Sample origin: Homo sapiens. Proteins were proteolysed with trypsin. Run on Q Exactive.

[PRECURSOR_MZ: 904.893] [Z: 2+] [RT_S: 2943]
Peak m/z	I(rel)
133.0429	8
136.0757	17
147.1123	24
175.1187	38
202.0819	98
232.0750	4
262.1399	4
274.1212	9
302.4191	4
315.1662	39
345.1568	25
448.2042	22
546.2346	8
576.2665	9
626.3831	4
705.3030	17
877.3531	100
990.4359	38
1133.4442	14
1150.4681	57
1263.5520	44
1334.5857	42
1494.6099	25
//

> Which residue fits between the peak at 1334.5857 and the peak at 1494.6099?
The observed gap, 160.0242, agrees with the residue mass of cysteine (C) with carbamidomethylation, 160.0306.

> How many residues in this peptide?
The peptide has 16 residues.

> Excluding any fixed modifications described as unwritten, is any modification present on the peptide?
Yes. Modification list: carbamidomethylation on C4, carbamidomethylation on C7 and deamidation on N15.

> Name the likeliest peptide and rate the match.
SNLC(cam)ALC(cam)IGDEQGEN(deam)K
ID confidence: confident
Other candidates: nothing close

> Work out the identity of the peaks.
imm(C(cam)) 133.0429; y1 147.1123; b2 202.0819; internal C(cam)A 232.0750; y2 262.1399; internal LC(cam) 274.1212; b3 315.1662; internal LC(cam)A 345.1568; y4 448.2042; b5 546.2346; y5 576.2665; y6 705.3030; y8 877.3531; y9 990.4359; y10-NH3 1133.4442; y10 1150.4681; y11 1263.5520; y12 1334.5857; y13 1494.6099

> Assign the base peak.
m/z 877.3531 is assigned as y8, that is, the last 8 residues (GDEQGENK), charge 1+.

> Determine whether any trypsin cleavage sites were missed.
Zero missed sites.

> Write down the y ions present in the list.
y1, y2, y4, y5, y6, y8, y9, y10, y11, y12 and y13.